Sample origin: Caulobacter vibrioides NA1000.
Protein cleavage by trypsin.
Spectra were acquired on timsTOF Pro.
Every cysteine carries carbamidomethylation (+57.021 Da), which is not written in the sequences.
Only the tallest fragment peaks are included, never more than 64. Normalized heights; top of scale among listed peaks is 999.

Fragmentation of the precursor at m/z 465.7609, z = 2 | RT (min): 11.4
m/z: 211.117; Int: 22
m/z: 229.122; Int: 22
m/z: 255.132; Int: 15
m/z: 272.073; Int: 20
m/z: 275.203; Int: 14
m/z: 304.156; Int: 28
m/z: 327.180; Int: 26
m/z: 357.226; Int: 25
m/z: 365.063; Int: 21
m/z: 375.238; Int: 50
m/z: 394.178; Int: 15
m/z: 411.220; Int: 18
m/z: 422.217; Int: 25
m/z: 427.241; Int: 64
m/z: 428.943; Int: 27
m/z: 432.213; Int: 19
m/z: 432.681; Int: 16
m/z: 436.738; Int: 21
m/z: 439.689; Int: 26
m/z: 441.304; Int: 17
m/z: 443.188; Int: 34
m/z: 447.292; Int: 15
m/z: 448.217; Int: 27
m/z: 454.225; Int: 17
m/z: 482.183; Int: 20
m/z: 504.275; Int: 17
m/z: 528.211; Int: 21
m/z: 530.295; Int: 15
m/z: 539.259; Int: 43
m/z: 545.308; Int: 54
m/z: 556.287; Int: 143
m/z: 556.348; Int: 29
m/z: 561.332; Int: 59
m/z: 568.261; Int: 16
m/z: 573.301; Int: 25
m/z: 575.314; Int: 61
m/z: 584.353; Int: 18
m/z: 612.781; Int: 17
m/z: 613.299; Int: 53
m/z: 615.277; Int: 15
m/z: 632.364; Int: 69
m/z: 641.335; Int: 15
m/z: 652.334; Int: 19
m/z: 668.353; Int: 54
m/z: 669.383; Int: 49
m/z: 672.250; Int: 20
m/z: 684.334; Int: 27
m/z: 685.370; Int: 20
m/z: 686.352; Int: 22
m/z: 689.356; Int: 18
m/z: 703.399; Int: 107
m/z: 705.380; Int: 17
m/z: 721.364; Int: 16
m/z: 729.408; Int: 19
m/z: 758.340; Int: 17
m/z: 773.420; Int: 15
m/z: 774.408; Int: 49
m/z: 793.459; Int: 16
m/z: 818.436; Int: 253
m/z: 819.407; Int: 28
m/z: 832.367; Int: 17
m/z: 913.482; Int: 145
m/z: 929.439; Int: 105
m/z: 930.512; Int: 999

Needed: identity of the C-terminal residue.
R, arginine.

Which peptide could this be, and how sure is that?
{"RAQAEISR": "99%"}

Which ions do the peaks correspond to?
211.117 -> b2-NH3, 357.226 -> y3-H2O, 375.238 -> y3, 427.241 -> b4, 504.275 -> y4, 539.259 -> b5-NH3, 556.287 -> b5, 575.314 -> y5, 652.334 -> b6-NH3, 685.370 -> y6-H2O, 686.352 -> y6-NH3, 774.408 -> y7, 930.512 -> parent

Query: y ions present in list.
y3, y4, y5 and y7.

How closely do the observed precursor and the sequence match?
The mass error is +3.2 ppm, as the calculated m/z is 465.7594.